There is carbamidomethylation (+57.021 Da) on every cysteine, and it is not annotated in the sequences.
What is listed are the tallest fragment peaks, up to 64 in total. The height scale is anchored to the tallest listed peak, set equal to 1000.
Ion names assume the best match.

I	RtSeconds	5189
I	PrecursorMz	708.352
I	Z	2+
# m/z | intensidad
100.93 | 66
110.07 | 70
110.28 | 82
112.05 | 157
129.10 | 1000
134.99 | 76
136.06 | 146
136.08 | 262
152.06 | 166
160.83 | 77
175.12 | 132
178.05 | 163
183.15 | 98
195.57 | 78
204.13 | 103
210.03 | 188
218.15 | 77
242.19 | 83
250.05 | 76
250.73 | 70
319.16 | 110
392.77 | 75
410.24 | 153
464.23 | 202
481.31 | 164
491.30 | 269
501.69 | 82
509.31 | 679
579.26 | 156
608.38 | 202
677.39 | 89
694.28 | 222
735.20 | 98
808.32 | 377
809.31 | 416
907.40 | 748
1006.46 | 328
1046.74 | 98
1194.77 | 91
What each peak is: [(175.12, "y1"), (242.19, "int LK"), (410.24, "b4"), (464.23, "y4"), (481.31, "a5"), (491.30, "b5-H2O"), (509.31, "b5"), (579.26, "y5"), (608.38, "b6"), (694.28, "y6"), (808.32, "y7"), (907.40, "y8"), (1006.46, "y9")]
Best hit: [-17.0265]-QGLKVVNDDMTGR - 0.99
Intensity explained: 48%
Protein's organism: Staphylococcus aureus
Observed mass: 1414.689 Da
Order not shown by the fragments: Q1-K4, M10-G12

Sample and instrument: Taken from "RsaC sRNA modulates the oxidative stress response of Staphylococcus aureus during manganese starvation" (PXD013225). The origin of the sample is Staphylococcus aureus. Cytoplasmic protein extracts from cells grown 6 h, trypsin digestion, label-free spectral count nanoLC-MS/MS (TripleTOF 5600 or Q Exactive), in triplicate. Sample conditions: material: cytoplasmic proteins; method: label-free nanoLC-MS/MS. Protein cleavage by trypsin.